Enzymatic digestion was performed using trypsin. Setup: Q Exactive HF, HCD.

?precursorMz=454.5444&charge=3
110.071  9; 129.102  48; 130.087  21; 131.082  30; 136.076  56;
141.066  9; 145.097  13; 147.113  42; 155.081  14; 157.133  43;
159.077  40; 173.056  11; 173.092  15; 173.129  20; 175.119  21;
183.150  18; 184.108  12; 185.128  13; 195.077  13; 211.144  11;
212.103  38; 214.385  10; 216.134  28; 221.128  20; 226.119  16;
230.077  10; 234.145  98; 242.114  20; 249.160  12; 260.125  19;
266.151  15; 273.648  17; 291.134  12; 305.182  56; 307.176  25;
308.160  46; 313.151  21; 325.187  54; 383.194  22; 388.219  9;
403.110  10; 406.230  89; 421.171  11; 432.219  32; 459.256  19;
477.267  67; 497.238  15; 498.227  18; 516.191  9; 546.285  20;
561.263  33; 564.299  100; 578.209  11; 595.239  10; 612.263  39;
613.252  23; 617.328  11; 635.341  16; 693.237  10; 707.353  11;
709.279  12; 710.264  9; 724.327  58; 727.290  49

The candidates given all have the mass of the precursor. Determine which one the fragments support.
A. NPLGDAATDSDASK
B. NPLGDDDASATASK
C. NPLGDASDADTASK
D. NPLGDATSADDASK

Choice B, NPLGDDDASATASK. Matching the b and y ions to the spectrum gives 6 for A, 12 for B, 7 for C and 6 for D.

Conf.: fairly high
Other possibilities: PNLGDDDASATASK (very low)
Explained peaks for the leading candidate: y(1) (147.113), y(2) (234.145), y(3) (305.182), y(4) (406.230), y(5) (477.267), y(6) (564.299), y(7) (635.341), b(2) (212.103), b(3) (325.187), b(5) (497.238), b(6) (612.263), b(7) (727.290), y(1)-H2O (129.102), y(1)-NH3 (130.087), y(2)-H2O (216.134), y(4)-H2O (388.219), y(5)-H2O (459.256), y(6)-H2O (546.285), y(6)-H2O^2 (273.648), y(7)-H2O (617.328), b(2)-NH3 (195.077), b(3)-H2O (307.176), b(3)-NH3 (308.160), b(6)-NH3 (595.239), b(7)-H2O (709.279), b(7)-NH3 (710.264), a(2) (184.108), int. AS-CO (131.082), int. AS-H2O (141.066), int. AT-CO (145.097), int. AT-H2O (155.081), int. AS (159.077), int. GD (173.056), int. AT (173.092), int. PL-CO (183.150), int. PL (211.144), int. SAT-H2O (242.114), int. SAT (260.125), int. PLGD (383.194), int. GDDD (403.110)